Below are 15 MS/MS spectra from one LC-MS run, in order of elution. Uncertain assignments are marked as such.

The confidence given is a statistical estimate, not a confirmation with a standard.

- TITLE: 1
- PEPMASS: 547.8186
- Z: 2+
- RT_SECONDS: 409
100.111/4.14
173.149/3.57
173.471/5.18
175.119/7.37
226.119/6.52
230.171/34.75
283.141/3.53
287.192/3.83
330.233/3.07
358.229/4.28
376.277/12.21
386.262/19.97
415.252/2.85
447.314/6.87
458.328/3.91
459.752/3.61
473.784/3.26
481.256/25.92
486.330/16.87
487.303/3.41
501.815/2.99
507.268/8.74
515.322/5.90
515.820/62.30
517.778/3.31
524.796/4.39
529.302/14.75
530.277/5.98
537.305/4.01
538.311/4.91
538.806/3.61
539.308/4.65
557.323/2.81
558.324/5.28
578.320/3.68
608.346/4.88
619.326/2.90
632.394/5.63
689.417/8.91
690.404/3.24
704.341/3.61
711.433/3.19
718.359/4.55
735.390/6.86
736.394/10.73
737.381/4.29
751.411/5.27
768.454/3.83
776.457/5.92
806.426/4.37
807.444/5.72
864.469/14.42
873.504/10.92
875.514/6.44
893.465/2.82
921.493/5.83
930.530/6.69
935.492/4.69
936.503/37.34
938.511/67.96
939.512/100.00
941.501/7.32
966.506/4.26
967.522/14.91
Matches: {"(tmt)-GAGAAC(cam)K(tmt) as its M+2 isotope": "65%", "something unlisted": "35%"}
Measured neutral mass: 1093.623 Da (M+2 peak)
Explained peaks: 230.17 whole tag | 287.19 b1 | 330.23 a2 | 358.23 b2 | 376.28 y1 | 415.25 b3 | 538.31 precursor-NH3 2+ | 539.31 b5-H2O | 557.32 b5 | 558.32 b5 isotope | 735.39 y5 | 736.39 y5 isotope | 806.43 y6

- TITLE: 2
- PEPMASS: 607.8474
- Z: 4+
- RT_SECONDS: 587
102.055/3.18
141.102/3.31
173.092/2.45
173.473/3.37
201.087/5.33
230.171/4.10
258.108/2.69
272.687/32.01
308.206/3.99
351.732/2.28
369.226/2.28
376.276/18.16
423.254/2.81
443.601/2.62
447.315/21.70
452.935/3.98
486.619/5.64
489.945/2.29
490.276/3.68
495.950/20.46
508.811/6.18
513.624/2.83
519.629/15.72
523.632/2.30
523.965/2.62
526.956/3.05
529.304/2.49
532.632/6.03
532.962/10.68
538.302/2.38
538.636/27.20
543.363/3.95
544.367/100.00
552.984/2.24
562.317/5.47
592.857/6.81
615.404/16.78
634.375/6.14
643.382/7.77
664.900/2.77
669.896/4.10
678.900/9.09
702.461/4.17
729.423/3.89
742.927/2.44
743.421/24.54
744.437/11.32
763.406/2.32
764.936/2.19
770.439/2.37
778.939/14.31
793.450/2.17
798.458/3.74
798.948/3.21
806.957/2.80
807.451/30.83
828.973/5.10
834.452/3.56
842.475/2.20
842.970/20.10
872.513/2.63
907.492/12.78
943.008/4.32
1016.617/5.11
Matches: {"(tmt)-KDEK(tmt)PATQEAGAEAPAK(tmt)": "60%", "K(tmt)DEK(tmt)PATQEAGAEAPAK(tmt)": "35%"}
Localization is not certain.
Measured neutral mass: 2427.360 Da
Explained peaks (top candidate): 102.06 Imm-E | 173.09 int AT | 201.09 int EA | 230.17 whole tag | 258.11 int QE | 272.69 y3 2+ | 308.21 y4 2+ | 376.28 y1 | 447.32 y2 | 452.94 b8 3+ | 495.95 b9 3+ | 519.63 b10 3+ | 538.64 b11 3+ | 544.37 y3 | 562.32 b12 3+ | 615.40 y4 | 669.90 b8-H2O 2+ | 678.90 b8 2+ | 743.42 b9 2+ | 778.94 b10 2+ | 798.46 y6-NH3 | 807.45 b11 2+ | 834.45 b12-NH3 2+ | 842.97 b12 2+ | 872.51 y7 | 907.49 b13 2+ | 943.01 b14 2+

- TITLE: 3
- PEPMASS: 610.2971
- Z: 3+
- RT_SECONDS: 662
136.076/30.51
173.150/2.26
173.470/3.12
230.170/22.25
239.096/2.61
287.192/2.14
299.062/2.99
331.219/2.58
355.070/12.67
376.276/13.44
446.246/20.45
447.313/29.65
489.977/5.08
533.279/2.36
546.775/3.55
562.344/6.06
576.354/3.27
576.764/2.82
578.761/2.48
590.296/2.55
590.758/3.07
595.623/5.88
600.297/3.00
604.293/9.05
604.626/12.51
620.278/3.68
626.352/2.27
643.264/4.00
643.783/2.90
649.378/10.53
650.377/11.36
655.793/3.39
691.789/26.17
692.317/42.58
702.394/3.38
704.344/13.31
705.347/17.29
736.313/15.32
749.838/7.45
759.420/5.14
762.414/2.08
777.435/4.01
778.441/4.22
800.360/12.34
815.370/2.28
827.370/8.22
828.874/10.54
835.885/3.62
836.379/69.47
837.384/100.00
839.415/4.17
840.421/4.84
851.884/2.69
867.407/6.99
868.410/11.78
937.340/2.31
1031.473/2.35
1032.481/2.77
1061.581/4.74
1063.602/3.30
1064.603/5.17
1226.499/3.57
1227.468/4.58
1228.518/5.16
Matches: no confident match
Measured neutral mass: 1827.869 Da

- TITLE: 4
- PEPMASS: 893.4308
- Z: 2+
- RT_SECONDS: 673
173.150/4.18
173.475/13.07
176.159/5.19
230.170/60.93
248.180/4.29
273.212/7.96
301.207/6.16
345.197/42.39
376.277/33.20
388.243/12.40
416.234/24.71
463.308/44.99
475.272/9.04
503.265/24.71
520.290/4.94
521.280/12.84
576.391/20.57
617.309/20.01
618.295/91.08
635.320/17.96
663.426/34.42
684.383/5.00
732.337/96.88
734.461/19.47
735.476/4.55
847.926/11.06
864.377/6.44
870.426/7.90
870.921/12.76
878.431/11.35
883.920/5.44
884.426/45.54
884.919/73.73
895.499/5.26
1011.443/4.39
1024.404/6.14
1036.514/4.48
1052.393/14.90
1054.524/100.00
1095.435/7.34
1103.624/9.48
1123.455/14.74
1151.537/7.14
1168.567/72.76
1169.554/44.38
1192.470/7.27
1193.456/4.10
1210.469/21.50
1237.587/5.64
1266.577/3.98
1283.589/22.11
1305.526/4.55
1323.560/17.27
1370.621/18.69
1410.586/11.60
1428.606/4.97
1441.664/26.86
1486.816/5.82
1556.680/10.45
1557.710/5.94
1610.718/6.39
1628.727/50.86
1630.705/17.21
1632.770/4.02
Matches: {"(tmt)-DASN(deam)NC(cam)C(cam)ASLSK(tmt)": "65%", "(tmt)-DASNN(deam)C(cam)C(cam)ASLSK(tmt)": "35%"}
Localization is not certain.
Protein match: Pherophorin domain-containing protein (CHLRE_02g094450v5, A0A2K3E1H8) | Measured neutral mass: 1784.847 Da
Explained peaks (top candidate): 230.17 whole tag | 345.20 b1 | 376.28 y1 | 388.24 a2 | 416.23 b2 | 463.31 y2 | 475.27 a3 | 503.27 b3 | 576.39 y3 | 618.30 b4 | 663.43 y4 | 732.34 b5 | 734.46 y5 | 884.43 precursor-H2O 2+ | 884.92 precursor-NH3 2+ | 1024.40 a7 | 1036.51 y7-H2O | 1052.39 b7 | 1054.52 y7 | 1151.54 y8-NH3 | 1168.57 y8 | 1192.47 b9-H2O | 1193.46 b9-NH3 | 1210.47 b9 | 1266.58 y9-NH3 | 1283.59 y9 | 1305.53 b10-H2O | 1323.56 b10 | 1370.62 y10 | 1410.59 b11 | 1441.66 y11

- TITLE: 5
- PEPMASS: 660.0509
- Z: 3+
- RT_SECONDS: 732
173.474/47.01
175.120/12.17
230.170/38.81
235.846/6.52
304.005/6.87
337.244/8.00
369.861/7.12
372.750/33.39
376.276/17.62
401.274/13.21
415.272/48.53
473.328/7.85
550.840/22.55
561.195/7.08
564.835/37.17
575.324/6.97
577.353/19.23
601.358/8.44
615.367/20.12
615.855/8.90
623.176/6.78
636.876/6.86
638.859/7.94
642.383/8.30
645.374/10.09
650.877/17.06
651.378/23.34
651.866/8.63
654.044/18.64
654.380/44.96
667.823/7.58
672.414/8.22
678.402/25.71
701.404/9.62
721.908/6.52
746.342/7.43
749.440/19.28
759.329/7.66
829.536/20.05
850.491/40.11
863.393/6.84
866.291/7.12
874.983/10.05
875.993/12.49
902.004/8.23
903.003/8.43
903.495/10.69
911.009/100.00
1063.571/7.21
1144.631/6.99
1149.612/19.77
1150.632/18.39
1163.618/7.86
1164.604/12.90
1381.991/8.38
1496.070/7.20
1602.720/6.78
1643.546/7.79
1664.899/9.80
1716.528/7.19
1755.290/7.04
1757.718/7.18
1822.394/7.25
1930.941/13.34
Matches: {"(tmt)-NK(tmt)QPW(ox)TATSNK(tmt)": "65%", "(tmt)-NK(tmt)QP(ox)WTATSNK(tmt)": "10%", "something unlisted": "25%"}
Localization is not certain.
Measured neutral mass: 1977.131 Da
Explained peaks (top candidate): 230.17 whole tag | 376.28 y1 | 415.27 b3 2+ | 564.84 b5 2+ | 577.35 y3 | 615.37 b6 2+ | 650.88 b7 2+ | 651.38 b7 2+ isotope | 654.04 precursor-H2O 3+ | 654.38 precursor-NH3 3+ | 678.40 y4 | 701.40 b8 2+ | 749.44 y5 | 829.54 b3 | 850.49 y6 | 1149.61 y8

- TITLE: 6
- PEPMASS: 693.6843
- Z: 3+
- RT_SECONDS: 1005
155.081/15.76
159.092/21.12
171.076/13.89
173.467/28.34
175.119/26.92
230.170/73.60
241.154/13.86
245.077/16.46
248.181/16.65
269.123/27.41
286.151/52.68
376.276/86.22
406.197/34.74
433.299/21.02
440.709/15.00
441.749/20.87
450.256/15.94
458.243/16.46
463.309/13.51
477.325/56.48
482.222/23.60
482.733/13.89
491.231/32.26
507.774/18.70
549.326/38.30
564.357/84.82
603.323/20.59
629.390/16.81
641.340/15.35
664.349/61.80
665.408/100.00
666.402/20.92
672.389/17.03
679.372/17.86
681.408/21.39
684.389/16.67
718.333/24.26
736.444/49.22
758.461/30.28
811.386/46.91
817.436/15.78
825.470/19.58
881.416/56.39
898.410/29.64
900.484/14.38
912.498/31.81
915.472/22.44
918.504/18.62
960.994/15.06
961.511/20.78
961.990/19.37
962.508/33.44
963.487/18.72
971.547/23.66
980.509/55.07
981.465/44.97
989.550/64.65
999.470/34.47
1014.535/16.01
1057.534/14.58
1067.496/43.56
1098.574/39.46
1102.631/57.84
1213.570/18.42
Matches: {"(tmt)-GYVDM(ox)STVDEATSTK(tmt) as its M+1 isotope": "99%"}
Chemical formula: C82[13C]8H146N18[15N]2O33S | Bonds covered: 13 of 14 | Protein match: Uncharacterized protein (CHLRE_11g467617v5, A0A2K3D7G8) | Measured neutral mass: 2078.031 Da (M+1 peak) | Residues whose order the peaks leave open: G1-Y2
Explained peaks: 230.17 whole tag | 376.28 y1 | 450.26 b2 | 477.33 y2 | 549.33 b3 | 564.36 y3 | 664.35 b4 | 665.41 y4 | 736.44 y5 | 811.39 b5 | 898.41 b6 | 962.51 y7-H2O | 963.49 y7-NH3 | 980.51 y7 | 981.47 b7-H2O | 999.47 b7 | 1213.57 b9

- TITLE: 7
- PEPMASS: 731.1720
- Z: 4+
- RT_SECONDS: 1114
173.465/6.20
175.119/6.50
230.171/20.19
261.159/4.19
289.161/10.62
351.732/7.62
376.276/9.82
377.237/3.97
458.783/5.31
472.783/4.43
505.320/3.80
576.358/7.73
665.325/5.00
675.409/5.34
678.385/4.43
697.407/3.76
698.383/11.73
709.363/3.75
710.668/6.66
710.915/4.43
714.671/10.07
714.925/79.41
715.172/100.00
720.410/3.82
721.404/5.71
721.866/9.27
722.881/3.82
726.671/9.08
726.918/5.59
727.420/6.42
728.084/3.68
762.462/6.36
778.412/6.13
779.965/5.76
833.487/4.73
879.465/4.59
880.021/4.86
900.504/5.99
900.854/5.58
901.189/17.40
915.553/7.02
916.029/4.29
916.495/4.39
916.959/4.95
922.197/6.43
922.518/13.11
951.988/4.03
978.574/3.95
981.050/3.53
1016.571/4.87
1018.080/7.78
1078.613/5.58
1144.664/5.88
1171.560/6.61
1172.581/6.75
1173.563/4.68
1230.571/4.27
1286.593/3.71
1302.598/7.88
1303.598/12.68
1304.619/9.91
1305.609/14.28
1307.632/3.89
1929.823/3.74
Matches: {"(tmt)-K(tmt)DNQM(ox)AAEGK(tmt)PTLASVAEK(tmt) as its M+1 isotope": "90%"}
Chemical formula: C115[13C]16H222N28[15N]4O39S | Bonds covered: 10 of 18 | Protein match: 1,3-beta-glucan synthase (CHLRE_13g574900v5, A0A2K3CZX6) | Measured neutral mass: 2920.659 Da (M+1 peak) | Residues whose order the peaks leave open: K1-D2, N3-Q4, A7-K10, P11-L13, S15-V16
Explained peaks: 230.17 whole tag | 351.73 b2 2+ | 376.28 y1 | 472.78 b4 2+ | 505.32 y2 | 576.36 y3 | 714.93 precursor-CH4SO 4+ | 715.17 precursor-CH4SO 4+ isotope | 720.41 b14 3+ | 726.67 precursor-NH3 4+ | 726.92 precursor-NH3 4+ isotope | 762.46 y5 | 833.49 y6 | 880.02 y13 2+ | 915.55 y14 2+ | 1144.66 y9

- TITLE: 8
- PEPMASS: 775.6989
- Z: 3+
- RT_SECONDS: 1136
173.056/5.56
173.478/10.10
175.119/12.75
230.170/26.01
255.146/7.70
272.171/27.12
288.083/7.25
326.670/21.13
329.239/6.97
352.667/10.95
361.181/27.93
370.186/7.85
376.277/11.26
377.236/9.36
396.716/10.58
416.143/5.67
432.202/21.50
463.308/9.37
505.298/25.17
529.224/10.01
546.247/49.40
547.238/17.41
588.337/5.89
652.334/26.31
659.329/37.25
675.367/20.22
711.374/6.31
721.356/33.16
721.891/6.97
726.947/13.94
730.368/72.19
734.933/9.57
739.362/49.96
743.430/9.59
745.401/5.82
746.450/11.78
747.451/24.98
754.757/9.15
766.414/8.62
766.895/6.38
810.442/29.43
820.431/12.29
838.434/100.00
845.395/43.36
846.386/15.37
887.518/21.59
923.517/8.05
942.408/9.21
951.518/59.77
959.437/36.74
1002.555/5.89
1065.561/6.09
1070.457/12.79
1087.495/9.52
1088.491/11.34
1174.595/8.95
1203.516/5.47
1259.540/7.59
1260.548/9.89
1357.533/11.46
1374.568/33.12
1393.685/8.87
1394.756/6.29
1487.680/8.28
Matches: {"(tmt)-FQM(ox)SVIN(deam)GDQNDAINC(cam)PR": "70%", "(tmt)-FQM(ox)SVINGDQ(deam)NDAINC(cam)PR": "20%"}
Localization is not certain.
Measured neutral mass: 2324.075 Da
Explained peaks (top candidate): 173.06 int N(deam)G | 175.12 y1 | 230.17 whole tag | 255.15 y2-NH3 | 272.17 y2 | 288.08 int N(deam)GD | 377.24 b1 | 416.14 int N(deam)GDQ | 432.20 y3 | 505.30 b2 | 529.22 y4-NH3 | 546.25 y4 | 588.34 b3-CH4SO | 652.33 b3 | 659.33 y5 | 675.37 b4-CH4SO | 711.37 a4 | 721.36 b4-H2O | 730.37 y6 | 739.36 b4 | 810.44 a5 | 820.43 b5-H2O | 838.43 b5 | 845.40 y7 | 887.52 b6-CH4SO | 923.52 a6 | 942.41 y8-NH3 | 951.52 b6 | 959.44 y8 | 1087.50 y9 | 1088.49 y9 isotope | 1174.60 b9-CH4SO | 1259.54 y11 | 1260.55 y11 isotope | 1357.53 y12-NH3 | 1374.57 y12

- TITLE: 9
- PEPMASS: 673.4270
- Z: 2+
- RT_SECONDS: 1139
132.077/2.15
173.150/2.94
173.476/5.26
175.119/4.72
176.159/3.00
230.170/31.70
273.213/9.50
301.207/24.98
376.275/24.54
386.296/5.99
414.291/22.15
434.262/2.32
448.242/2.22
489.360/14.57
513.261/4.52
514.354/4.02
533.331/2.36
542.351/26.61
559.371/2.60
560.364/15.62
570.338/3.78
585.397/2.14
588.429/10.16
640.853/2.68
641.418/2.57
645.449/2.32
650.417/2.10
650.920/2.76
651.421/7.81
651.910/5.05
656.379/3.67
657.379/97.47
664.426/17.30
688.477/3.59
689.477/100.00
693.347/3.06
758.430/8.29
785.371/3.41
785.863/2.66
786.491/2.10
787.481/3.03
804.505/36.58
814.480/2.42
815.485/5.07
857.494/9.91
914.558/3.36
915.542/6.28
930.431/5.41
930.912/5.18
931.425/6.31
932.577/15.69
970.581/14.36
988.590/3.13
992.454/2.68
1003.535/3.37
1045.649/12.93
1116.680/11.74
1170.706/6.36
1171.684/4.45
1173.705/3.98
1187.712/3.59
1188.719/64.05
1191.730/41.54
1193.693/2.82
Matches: {"(tmt)-ALQN(deam)TVLK(tmt)": "99%"}
Chemical formula: C55[13C]8H110N12[15N]2O17 | Error: +0.9 ppm | Bonds covered: 7 of 7 | Protein match: Fructose-bisphosphate aldolase 1, chloroplastic (ALDCHL, Q42690) | Measured neutral mass: 1344.839 Da | Residues whose order the peaks leave open: none
Explained peaks: 230.17 whole tag | 273.21 a1 | 301.21 b1 | 376.28 y1 | 386.30 a2 | 414.29 b2 | 489.36 y2 | 514.35 a3 | 542.35 b3 | 588.43 y3 | 657.38 b4 | 664.43 precursor-H2O 2+ | 689.48 y4 | 758.43 b5 | 786.49 y5-H2O | 787.48 y5-NH3 | 804.51 y5 | 857.49 b6 | 914.56 y6-H2O | 915.54 y6-NH3 | 970.58 b7 | 1045.65 y7

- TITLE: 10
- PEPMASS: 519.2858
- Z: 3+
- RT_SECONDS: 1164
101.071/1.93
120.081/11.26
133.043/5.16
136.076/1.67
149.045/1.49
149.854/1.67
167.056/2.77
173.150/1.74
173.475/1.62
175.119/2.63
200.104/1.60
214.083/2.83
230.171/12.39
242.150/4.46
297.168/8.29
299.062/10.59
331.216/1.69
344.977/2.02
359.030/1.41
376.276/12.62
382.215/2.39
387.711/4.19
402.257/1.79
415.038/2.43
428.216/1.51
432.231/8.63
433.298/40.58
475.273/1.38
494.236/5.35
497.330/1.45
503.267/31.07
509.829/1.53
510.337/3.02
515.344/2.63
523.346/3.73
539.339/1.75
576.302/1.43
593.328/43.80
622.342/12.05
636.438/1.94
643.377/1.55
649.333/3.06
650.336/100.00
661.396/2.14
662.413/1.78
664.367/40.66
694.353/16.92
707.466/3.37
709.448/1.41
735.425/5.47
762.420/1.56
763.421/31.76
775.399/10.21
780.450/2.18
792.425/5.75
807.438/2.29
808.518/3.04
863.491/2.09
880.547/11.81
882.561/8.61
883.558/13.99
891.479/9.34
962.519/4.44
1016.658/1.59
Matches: {"(tmt)-SDAFLQAC(cam)GK(tmt) as its M+1 isotope": "99%"}
Chemical formula: C62[13C]8H113N15[15N]2O20S | Bonds covered: 8 of 9 | Protein match: PKD/REJ-like domain-containing protein (CHLRE_14g625600v5, A0A2K3CYA4) | Measured neutral mass: 1554.836 Da (M+1 peak) | Residues whose order the peaks leave open: S1-D2
Explained peaks: 101.07 Imm-Q | 120.08 Imm-F | 133.04 Imm-C(cam) | 200.10 int QA | 230.17 whole tag | 242.15 int LQ | 297.17 y3 2+ | 376.28 y1 | 432.23 b2 | 433.30 y2 | 475.27 a3 | 503.27 b3 | 576.30 y3-NH3 | 593.33 y3 | 622.34 a4 | 650.34 b4 | 664.37 y4 | 735.43 a5 | 763.42 b5 | 775.40 y5-NH3 | 792.43 y5 | 891.48 b6 | 962.52 b7

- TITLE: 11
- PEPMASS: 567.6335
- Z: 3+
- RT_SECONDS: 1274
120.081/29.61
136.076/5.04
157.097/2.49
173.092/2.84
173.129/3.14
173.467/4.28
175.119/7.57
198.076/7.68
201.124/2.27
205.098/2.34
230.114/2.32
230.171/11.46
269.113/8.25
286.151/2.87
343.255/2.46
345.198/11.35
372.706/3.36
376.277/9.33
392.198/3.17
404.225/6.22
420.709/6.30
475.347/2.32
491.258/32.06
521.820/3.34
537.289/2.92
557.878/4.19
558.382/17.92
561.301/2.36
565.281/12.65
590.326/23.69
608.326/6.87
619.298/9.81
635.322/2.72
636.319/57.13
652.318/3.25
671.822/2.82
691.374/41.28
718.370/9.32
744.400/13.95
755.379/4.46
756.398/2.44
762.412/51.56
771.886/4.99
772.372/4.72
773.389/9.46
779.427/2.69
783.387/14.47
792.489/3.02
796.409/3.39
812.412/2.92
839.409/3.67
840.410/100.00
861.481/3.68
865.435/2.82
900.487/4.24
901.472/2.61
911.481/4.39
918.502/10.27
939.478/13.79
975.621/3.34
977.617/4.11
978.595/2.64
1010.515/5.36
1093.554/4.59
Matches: {"(tmt)-N(deam)GYAFGVATVSTQR": "99%"}
Chemical formula: C72[13C]4H118N19[15N]O24 | Error: +3.2 ppm | Bonds covered: 11 of 13 | Measured neutral mass: 1699.879 Da | Residues whose order the peaks leave open: G2-Y3, T12-Q13
Explained peaks: 120.08 Imm-F | 136.08 Imm-Y | 157.10 int GV | 173.09 int AT | 173.13 int TV-CO | 175.12 y1 | 201.12 int TV | 205.10 int FG | 230.11 int TQ | 230.17 whole tag | 286.15 y2-NH3 | 345.20 b1 | 372.71 y7-H2O 2+ | 404.23 y3 | 491.26 y4 | 537.29 a3 | 565.28 b3 | 590.33 y5 | 608.33 a4 | 619.30 b4-NH3 | 636.32 b4 | 691.37 y6 | 744.40 y7-H2O | 762.41 y7 | 783.39 b5 | 812.41 a6 | 840.41 b6 | 861.48 y8 | 900.49 y9-H2O | 901.47 y9-NH3 | 911.48 a7 | 918.50 y9 | 939.48 b7 | 1010.52 b8 | 1093.55 b9-H2O

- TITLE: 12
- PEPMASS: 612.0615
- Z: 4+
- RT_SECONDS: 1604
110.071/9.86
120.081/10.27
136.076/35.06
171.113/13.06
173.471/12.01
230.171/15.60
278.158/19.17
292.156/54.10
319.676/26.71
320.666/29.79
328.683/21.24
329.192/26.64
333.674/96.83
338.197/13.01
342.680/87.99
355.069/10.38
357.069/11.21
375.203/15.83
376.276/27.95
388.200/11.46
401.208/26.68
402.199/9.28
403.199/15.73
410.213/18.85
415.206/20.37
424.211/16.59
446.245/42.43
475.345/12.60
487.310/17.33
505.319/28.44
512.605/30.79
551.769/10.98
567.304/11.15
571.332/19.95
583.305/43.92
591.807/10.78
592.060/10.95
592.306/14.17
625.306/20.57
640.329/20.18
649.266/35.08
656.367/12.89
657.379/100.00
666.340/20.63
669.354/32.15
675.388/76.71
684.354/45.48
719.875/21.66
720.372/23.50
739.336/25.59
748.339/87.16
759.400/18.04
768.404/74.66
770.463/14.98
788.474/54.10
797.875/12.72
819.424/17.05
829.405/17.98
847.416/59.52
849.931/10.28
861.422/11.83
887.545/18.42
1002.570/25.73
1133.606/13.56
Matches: unknown
Measured neutral mass: 2444.217 Da

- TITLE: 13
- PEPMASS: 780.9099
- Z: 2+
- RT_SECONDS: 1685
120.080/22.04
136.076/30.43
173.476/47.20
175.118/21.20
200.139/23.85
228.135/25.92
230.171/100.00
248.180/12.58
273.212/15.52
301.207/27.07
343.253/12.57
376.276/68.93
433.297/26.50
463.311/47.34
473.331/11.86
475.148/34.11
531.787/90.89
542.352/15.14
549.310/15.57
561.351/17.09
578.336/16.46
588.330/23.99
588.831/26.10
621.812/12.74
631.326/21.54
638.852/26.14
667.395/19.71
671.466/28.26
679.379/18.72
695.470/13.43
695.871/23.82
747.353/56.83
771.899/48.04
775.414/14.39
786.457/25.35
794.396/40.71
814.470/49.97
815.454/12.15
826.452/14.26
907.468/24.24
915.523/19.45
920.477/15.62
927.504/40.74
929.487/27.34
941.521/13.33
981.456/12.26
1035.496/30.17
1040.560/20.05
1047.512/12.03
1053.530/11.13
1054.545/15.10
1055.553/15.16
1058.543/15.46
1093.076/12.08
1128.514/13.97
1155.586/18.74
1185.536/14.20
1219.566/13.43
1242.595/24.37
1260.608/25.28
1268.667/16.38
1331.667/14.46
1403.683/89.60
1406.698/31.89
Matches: {"(tmt)-AW(ox)EDFSFGK(tmt)": "90%"}
Chemical formula: C68[13C]8H107N13[15N]2O20 | Error: +1.7 ppm | Bonds covered: 8 of 8 | Protein match: Pherophorin domain-containing protein (CHLRE_11g468800v5, A0A2K3D874) | Measured neutral mass: 1559.805 Da | Residues whose order the peaks leave open: none
Explained peaks: 120.08 Imm-F | 230.17 whole tag | 273.21 a1 | 301.21 b1 | 376.28 y1 | 433.30 y2 | 621.81 y8-H2O 2+ | 667.40 y4 | 747.35 b4 | 771.90 precursor-H2O 2+ | 814.47 y5 | 929.49 y6 | 981.46 b6 | 1058.54 y7 | 1128.51 b7 | 1185.54 b8 | 1242.60 y8-H2O | 1260.61 y8

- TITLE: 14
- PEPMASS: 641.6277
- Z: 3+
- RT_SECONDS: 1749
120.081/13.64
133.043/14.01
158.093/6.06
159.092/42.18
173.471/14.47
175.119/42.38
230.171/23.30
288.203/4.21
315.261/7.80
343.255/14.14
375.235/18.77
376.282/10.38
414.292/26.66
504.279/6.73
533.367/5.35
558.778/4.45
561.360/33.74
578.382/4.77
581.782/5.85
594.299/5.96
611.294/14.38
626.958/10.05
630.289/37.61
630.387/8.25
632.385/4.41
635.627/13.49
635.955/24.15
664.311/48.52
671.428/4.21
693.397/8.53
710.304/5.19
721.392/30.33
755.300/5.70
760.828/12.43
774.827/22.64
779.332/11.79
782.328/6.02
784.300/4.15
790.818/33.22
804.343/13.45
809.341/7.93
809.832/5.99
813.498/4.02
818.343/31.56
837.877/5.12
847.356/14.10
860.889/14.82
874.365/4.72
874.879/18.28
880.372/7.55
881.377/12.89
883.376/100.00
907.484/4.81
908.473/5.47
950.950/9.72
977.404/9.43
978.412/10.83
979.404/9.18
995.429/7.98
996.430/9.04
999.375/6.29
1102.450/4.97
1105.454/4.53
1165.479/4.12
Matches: unassigned
Measured neutral mass: 1921.861 Da

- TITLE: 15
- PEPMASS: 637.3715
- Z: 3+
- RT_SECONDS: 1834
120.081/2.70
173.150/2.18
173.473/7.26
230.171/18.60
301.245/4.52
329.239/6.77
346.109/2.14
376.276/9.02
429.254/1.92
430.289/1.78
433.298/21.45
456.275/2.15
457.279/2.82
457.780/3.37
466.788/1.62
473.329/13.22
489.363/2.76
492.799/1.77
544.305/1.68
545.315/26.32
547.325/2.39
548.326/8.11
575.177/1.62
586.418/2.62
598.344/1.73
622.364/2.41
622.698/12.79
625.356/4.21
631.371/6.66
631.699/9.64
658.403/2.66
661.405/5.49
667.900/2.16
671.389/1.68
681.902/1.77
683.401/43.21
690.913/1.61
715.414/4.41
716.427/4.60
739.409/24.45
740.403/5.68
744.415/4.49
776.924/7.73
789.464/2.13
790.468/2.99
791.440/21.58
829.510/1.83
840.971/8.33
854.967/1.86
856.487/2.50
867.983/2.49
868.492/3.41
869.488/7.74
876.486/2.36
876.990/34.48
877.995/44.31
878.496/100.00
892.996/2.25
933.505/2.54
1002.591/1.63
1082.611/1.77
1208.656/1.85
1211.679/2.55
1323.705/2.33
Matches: unknown
Measured neutral mass: 1909.093 Da

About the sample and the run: Sample origin: Chlamydomonas reinhardtii. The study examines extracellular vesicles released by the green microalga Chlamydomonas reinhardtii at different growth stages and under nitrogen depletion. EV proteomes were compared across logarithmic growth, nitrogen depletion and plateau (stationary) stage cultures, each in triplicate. Enzymatic digestion was performed using trypsin. Spectra were recorded on Orbitrap Fusion using HCD fragmentation.